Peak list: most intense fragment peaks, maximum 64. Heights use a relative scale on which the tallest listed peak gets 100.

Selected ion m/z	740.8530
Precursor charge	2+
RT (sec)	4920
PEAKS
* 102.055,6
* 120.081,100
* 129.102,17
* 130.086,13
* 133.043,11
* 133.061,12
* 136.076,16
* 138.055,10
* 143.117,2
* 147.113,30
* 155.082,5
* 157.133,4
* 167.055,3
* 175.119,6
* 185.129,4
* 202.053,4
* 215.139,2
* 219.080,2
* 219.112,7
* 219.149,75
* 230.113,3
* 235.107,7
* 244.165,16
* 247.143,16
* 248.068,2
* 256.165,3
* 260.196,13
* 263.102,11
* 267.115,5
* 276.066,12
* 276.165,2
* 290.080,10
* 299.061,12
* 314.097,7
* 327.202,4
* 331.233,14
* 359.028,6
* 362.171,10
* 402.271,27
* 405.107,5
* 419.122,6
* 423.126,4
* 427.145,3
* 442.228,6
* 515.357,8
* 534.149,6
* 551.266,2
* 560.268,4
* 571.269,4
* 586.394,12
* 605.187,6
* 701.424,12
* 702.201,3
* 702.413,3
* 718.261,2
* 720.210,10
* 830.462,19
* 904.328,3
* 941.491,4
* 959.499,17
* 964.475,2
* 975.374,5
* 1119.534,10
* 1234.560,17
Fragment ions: 102.055: E immonium | 120.081: F immonium | 129.102: y1-H2O | 130.086: y1-NH3 | 133.043: C(cam) immonium | 147.113: y1 | 157.133: internal AI-CO | 185.129: internal AI | 219.149: a2 | 235.107: internal FD-CO | 247.143: b2 | 248.068: internal DC[Carbamidomethyl]-CO | 256.165: internal AIA | 260.196: y2 | 263.102: internal FD | 276.066: internal DC[Carbamidomethyl] | 290.080: internal C[Carbamidomethyl]E | 327.202: internal AIAA | 331.233: y3 | 362.171: b3 | 402.271: y4 | 405.107: internal DC[Carbamidomethyl]E | 419.122: internal C[Carbamidomethyl]EE | 423.126: internal FDC[Carbamidomethyl] | 515.357: y5 | 534.149: internal DC[Carbamidomethyl]EE | 551.266: y10-H2O++ | 560.268: y10++ | 586.394: y6 | 701.424: y7 | 830.462: y8 | 941.491: y9-H2O | 959.499: y9 | 1119.534: y10 | 1234.560: y11
Peptide call: VFDC[Carbamidomethyl]EEDAIAAIK
Estimated confidence: 0.99
Could also be: n/a
Precursor mass error: -0.1 ppm
Bond coverage: 11 of 12
Residues whose order the peaks leave open: V1-F2

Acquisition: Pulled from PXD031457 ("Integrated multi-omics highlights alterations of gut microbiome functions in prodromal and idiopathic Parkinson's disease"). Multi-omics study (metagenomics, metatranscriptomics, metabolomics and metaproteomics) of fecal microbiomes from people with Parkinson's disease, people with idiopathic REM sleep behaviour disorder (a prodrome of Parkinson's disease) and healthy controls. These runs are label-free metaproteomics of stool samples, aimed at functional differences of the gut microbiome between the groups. Fecal proteins reduced (DTT), alkylated (iodoacetamide), SP3 bead clean-up, trypsin digestion, two peptide elution fractions; nanoLC on Acclaim PepMap C18 coupled via TriVersa NanoMate to Q Exactive HF, full MS 350-1550 m/z at 120,000 resolution, label-free. The peptides come from proteins digested with trypsin. Instrument for these spectra: Q Exactive HF.